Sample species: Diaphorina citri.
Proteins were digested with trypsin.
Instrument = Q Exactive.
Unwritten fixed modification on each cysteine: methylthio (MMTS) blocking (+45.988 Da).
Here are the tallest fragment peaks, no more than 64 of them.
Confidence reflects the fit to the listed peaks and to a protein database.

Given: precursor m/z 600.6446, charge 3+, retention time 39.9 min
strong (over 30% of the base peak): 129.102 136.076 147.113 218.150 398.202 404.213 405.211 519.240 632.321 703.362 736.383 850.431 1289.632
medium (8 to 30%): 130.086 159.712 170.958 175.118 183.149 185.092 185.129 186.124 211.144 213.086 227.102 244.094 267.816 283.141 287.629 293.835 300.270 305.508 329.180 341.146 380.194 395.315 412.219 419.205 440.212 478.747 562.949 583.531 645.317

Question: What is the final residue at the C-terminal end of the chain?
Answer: Lysine, K.

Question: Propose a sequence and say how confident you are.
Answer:
* IPDGKPENVFALN(deam)GEAK (0.99)

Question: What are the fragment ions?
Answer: 129.102 y(1)-H2O, 130.086 y(1)-NH3, 147.113 y(1), 183.149 a(2), 185.092 int PD-CO, 185.129 int AL, 186.124 int GK, 211.144 b(2), 213.086 int PD, 218.150 y(2), 227.102 int PE, 244.094 int EN, 329.180 y(3)-H2O, 341.146 int PEN, 398.202 int PDGK, 404.213 y(4), 412.219 int GKPE, 440.212 int PENV, 519.240 y(5), 562.949 y(16)^3, 632.321 y(6), 645.317 y(12)^2, 703.362 y(7), 850.431 y(8), 1289.632 y(12)